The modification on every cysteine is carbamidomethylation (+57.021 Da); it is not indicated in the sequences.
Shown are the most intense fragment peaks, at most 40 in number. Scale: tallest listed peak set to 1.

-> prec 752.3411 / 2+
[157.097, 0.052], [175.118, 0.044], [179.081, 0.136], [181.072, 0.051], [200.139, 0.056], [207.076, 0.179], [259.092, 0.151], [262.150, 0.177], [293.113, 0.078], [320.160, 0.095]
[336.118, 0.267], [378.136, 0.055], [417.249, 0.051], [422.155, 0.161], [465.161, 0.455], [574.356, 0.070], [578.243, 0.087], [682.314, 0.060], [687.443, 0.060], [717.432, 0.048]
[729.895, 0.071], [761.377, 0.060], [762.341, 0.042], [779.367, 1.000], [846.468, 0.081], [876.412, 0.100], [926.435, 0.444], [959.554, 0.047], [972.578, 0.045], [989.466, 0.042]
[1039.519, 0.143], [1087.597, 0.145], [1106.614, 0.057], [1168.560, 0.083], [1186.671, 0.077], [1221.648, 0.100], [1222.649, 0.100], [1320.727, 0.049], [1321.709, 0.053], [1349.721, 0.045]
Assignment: [Carbamyl]-YEELFPAFSDSR
Posterior probability: 99%
Other candidates: nothing close
Intensity explained: 64%
Source protein: Alpha-soluble NSF attachment protein (NAPA, P54920)
Residues whose order the peaks leave open: A7-D10
Ions assigned: 175.12 [y1], 179.08 [a1], 207.08 [b1], 259.09 [int EE], 262.15 [y2], 336.12 [b2], 465.16 [b3], 578.24 [b4], 682.31 [y6], 762.34 [y7-NH3], 779.37 [y7], 926.44 [y8], 1039.52 [y9], 1168.56 [y10]

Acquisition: The sample was taken from Homo sapiens. Experimental condition: strain: NB4; material: cells; medium: RPMI-1640; method: label-free nanoLC-MS/MS, Q Exactive, Top10 HCD. Digestion of the proteins employed trypsin. Fragmentation type: HCD.